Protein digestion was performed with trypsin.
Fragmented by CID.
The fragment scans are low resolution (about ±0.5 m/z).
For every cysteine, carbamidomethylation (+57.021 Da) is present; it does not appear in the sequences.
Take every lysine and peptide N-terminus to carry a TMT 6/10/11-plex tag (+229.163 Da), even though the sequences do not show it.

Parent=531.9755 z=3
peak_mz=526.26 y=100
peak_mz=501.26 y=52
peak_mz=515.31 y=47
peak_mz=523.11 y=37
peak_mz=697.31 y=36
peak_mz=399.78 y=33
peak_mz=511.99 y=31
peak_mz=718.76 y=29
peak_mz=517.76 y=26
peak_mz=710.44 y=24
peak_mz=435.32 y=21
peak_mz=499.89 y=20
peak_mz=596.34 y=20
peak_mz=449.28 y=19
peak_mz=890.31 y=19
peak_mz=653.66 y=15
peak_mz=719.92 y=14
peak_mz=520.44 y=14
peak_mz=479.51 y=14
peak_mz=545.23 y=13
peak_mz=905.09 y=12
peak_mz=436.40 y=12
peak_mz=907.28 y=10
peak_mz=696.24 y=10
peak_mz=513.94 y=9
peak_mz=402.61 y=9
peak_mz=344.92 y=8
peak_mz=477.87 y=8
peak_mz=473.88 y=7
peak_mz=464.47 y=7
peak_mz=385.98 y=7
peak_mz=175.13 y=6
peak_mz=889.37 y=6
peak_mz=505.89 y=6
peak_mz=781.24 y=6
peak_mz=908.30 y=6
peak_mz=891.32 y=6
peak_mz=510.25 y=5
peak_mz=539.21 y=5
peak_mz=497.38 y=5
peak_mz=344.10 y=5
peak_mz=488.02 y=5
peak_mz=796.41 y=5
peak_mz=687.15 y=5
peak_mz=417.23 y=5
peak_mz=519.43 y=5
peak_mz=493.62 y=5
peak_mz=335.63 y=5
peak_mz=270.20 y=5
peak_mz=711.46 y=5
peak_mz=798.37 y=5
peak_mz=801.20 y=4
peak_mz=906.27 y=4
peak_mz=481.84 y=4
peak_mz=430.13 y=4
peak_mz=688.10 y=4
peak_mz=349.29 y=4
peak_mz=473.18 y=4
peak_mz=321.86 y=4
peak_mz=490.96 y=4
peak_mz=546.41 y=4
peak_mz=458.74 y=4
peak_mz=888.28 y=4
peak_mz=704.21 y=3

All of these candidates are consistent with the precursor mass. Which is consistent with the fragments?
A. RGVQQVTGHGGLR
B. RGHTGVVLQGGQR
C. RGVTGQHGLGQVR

Answer: A
Matched b and y ions per candidate: 17 for A, 5 for B and 6 for C.

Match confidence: confident
Fragment annotation:
- 175.13: y(1)
- 349.29: y(7)++
- 399.78: b(5)++
- 449.28: b(6)++
- 499.89: b(7)++
- 517.76: y(10)-H2O++
- 526.26: prec-H2O+++
- 539.21: y(5)
- 596.34: y(6)
- 697.31: y(7)
- 710.44: b(12)++
- 796.41: y(8)
- 798.37: b(5)